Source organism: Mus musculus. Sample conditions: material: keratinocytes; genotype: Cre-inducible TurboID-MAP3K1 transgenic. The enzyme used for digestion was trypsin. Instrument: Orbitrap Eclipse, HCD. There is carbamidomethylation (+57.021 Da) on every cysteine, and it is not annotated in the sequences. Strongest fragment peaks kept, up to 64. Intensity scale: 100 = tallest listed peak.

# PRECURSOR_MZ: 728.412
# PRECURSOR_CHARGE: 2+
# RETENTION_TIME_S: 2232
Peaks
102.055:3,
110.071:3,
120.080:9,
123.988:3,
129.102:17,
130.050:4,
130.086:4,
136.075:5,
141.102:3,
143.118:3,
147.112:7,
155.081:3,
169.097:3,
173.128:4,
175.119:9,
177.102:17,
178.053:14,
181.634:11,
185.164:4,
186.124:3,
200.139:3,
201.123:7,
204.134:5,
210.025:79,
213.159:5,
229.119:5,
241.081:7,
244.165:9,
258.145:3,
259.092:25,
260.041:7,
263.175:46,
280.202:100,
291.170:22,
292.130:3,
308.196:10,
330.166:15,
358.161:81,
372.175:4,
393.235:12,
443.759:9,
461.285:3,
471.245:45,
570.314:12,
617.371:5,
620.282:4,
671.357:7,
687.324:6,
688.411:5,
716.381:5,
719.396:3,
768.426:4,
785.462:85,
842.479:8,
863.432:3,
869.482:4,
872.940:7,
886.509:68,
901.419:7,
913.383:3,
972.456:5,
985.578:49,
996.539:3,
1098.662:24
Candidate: (fo)-TEVLVTPAGVASKR, probable
Modified residues: formylation on the N-terminus
Elemental formula: C63H110N18O21
Monoisotopic mass: 1454.8093 Da
Explained intensity: 53%
Bonds covered: 10 of 13
Residues the ladder does not order: G9-V10, A11-K13
Assigned peaks:
m/z 102.055: a1
m/z 130.050: b1
m/z 141.102: int. PA-CO
m/z 169.097: int. PA
m/z 173.128: int. VT-CO
m/z 175.119: y1
m/z 185.164: int. VL-CO
m/z 201.123: int. VT
m/z 213.159: int. VL
m/z 229.119: int. EV
m/z 241.081: b2-H2O
m/z 258.145: int. VAS
m/z 259.092: b2
m/z 330.166: a3
m/z 358.161: b3
m/z 393.235: y8(2+)
m/z 443.759: y9(2+)
m/z 461.285: y4
m/z 471.245: b4
m/z 570.314: b5
m/z 617.371: y6
m/z 671.357: b6
m/z 688.411: y7
m/z 785.462: y8
m/z 869.482: y9-NH3
m/z 886.509: y9
m/z 985.578: y10
m/z 1098.662: y11